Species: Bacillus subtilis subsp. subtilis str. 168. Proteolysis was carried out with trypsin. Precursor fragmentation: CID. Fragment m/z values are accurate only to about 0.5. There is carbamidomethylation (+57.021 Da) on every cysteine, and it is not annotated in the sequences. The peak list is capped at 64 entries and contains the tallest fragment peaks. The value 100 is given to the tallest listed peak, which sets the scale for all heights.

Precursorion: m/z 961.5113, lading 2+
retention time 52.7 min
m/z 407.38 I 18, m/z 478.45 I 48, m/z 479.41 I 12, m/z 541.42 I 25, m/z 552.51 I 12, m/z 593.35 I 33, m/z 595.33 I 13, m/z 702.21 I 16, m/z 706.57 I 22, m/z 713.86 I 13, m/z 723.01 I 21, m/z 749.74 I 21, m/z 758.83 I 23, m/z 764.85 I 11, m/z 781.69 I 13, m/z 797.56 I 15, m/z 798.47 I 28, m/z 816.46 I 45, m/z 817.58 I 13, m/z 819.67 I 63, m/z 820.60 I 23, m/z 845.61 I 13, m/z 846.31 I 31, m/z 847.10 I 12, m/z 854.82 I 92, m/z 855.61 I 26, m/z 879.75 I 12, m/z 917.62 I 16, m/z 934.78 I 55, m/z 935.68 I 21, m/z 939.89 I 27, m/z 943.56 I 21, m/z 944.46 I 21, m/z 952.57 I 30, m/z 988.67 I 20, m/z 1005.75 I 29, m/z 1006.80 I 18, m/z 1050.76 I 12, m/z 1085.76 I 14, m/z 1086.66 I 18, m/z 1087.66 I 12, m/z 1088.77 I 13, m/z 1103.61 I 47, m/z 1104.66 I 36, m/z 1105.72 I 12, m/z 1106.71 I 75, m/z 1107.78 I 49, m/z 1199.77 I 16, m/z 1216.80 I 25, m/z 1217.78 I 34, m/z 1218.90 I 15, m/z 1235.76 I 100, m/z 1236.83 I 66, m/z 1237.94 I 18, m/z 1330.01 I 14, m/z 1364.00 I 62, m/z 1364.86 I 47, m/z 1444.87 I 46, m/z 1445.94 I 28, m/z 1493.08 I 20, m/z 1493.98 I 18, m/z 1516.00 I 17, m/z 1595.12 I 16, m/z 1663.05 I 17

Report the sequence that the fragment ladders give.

Precursor record: m/z 961.5113 | charge 2+ | neutral mass 1921.008 Da.

y series (read from the C-terminus; start 19.018, water plus a proton):
y ion 407.38: +388.36 = a stretch that the mass alone does not identify
y ion 478.45: +71.07 = A
y ion 593.35: +114.90 = D
y ion 706.57: +113.22 = L/I
y ion 819.67: +113.10 = L/I
y ion 934.78: +115.11 = D
y ion 1005.75: +70.97 = A
y ion 1106.71: +100.96 = T
y ion 1235.76: +129.05 = E
y ion 1364.00: +128.24 = K/Q
y ion 1493.08: +129.08 = E
From the last y ion to the intact peptide (MH+): 428.94 = a stretch that the mass alone does not identify

The b series is read from the N-terminus and starts from a proton (1.007):
b ion 816.46: +815.45 = a stretch that the mass alone does not identify
b ion 917.62: +101.16 = T
b ion 988.67: +71.05 = A
b ion 1103.61: +114.94 = D
b ion 1216.80: +113.19 = L/I
b ion 1444.87: +228.07 = a gap that could be D + L/I, or E + V, or M + P, or N + N
b ion 1516.00: +71.13 = A
b ion 1663.05: +147.05 = F
Whole peptide (MH+, less water) minus the last b ion: 240.95 = a gap that could be K/Q + L/I

These singly charged ions give only part of the sequence: <gap 428.94>E(K/Q)ETADLLDAF<gap 240.95>. Leu and Ile weigh the same, so both are written L.

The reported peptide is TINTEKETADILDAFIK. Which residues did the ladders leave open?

TINT weighs 429.222, for the gap of 428.94.
IK weighs 241.179, for the gap of 240.95.
Whole peptide: calculated 1921.004 Da, measured 1921.008.

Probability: 0.99
Fragment matches: 1235.76 is y11 | 854.82 is y15++ | 1106.71 is y10 | 1236.83 is y11 13C | 819.67 is y7 | 1364.00 is y12 | 934.78 is y8 | 1107.78 is y10 13C | 478.45 is y4 | 1364.86 is y12 13C | 1103.61 is b10 | 1444.87 is b13 | 816.46 is b7 | 1104.66 is b10 13C | 593.35 is y5 | 952.57 is p-H2O++ | 1005.75 is y9 | 798.47 is b7-H2O | 1445.94 is b13 13C | 541.42 is b5-H2O | 1216.80 is b11 | 820.60 is y7 13C | 706.57 is y6 | 935.68 is y8 13C | 723.01 is b13++ | 988.67 is b9 | 1493.08 is y13 | 407.38 is y3 | 1086.66 is b10-NH3 | 1493.98 is y13 13C | 1006.80 is y9 13C | 1516.00 is b14 | 1663.05 is b15 | 917.62 is b8 | 1199.77 is b11-NH3 | 797.56 is y14++ | 817.58 is b7 13C | 1088.77 is y10-H2O | 479.41 is y4 13C | 552.51 is b10++ | 1087.66 is b10-NH3 13C